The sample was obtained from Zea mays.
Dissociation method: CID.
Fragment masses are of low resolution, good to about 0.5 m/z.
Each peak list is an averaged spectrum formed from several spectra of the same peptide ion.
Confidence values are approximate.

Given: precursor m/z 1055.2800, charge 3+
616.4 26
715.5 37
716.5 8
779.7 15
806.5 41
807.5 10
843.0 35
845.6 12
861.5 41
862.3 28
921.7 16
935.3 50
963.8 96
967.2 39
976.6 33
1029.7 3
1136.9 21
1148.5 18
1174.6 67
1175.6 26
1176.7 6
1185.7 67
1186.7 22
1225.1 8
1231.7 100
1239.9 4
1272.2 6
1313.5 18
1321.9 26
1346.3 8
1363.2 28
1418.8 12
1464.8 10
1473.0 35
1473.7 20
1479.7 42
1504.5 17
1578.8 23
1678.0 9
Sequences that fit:
  [TMT6plex]-VETGVIK[TMT6plex]PGM[Oxidation]VVTFGPTGLTTEVK[TMT6plex] - 0.90
Elemental formula: C135[13C]12H246N29[15N]3O41S
Bonds covered: 11 of 23
Taxon: Zea mays
Order not shown by the fragments: V1-G4, P8-M10, T13-F14, P16-T17, G18-L19, T20-K24
Fragment assignments: 806.5 [y5+], 976.6 [y7+ +GL], 1174.6 [y9+ +PT], 1231.7 [y10+ +G], 1479.7 [y12+ +TF], 1578.8 [y13+ +V], 1678.0 [y14+ +V], 779.7 [y18+++], 1225.1 [y19++ +I], 616.4 [b4+], 715.5 [b5+ +V], 1185.7 [b7+ +IK[TMT6plex]], 843.0 [b12++], 967.2 [b14++ +TF], 1321.9 [b9-H2O+], 716.5 [b5+ iso1], 807.5 [y5+ iso1], 1175.6 [y9+ iso1], 1186.7 [b7+ iso1]